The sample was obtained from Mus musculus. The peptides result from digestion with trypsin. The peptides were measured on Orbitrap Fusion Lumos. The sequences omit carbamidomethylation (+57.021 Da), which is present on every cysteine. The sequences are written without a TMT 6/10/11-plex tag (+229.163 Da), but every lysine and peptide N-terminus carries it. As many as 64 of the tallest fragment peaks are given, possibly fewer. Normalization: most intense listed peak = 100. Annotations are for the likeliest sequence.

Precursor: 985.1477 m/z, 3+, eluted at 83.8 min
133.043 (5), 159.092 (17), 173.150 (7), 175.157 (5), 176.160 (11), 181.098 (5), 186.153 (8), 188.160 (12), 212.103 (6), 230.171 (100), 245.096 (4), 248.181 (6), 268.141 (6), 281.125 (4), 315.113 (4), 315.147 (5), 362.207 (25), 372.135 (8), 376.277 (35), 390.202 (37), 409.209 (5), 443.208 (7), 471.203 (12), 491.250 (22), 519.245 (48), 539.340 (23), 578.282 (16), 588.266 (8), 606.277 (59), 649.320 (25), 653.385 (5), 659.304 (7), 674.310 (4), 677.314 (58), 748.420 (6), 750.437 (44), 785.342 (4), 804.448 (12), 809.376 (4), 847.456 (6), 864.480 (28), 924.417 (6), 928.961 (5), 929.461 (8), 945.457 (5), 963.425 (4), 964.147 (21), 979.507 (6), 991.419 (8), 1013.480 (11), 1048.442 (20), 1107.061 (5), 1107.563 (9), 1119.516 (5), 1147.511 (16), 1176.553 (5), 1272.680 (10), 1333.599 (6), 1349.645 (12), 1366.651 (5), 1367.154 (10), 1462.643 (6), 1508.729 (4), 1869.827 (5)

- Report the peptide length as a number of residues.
  Number of residues: 21.

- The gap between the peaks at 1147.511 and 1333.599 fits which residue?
  It works out to 186.088, which fits tryptophan (W) (residue mass 186.079).

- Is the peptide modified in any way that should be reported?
  Yes. Modification(s): oxidation on M14.

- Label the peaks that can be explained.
  - y1 +K, 376.277
- y2 +Y, 539.340
- y3 +N, 653.385
- y4 +P, 750.437
- y5 +N, 864.480
- y6 +D, 979.507
- b1 +C, 390.202
- b2 +E, 519.245
- b3 +S, 606.277
- b4 +A, 677.314
- b7 +PGC, 991.419
- b8 +G, 1048.442
- b9 +V, 1147.511
- b10 +W, 1333.599
- b12++ +QR, 809.376
- y5-NH3, 847.456
- y9-CH4SO, 1272.680
- b3-H2O, 588.266
- b4-H2O, 659.304
- a1, 362.207
- a2, 491.250
- a3, 578.282
- a4, 649.320
- a7, 963.425
- a9, 1119.516
- internal-NP, 212.103
- internal-PM[+15.9949], 245.096
- internal-PGC, 315.113
- internal-WQ, 315.147
- internal-PGCG, 372.135
- internal-PGCGV, 471.203
- C(cam) immonium, 133.043
- W immonium, 159.092
- tag ion, 230.171

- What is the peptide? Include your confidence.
  CESAPGCGVWQRPM[+15.9949]IDNPNYK
P(correct): 99%
Next best: none close

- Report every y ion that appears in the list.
  y1, y2, y3, y4, y5 and y6.

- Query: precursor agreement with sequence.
  That is an error of +4.3 ppm, since the calculated m/z is 985.1435.